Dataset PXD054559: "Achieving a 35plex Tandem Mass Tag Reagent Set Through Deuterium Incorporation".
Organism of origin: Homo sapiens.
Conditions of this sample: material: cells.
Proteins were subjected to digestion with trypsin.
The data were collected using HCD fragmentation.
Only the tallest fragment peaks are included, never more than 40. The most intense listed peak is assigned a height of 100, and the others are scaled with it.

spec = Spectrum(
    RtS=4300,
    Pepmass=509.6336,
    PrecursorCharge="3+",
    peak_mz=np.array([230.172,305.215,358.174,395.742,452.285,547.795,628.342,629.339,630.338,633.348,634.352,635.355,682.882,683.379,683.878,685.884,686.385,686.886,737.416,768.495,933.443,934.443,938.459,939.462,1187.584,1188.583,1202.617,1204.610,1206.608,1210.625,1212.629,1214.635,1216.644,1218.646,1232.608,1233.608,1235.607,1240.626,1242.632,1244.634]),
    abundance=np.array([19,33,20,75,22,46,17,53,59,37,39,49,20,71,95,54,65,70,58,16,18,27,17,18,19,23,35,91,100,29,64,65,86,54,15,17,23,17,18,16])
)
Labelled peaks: no assignments
Assignment: none found
Precursor neutral mass: 1525.879 Da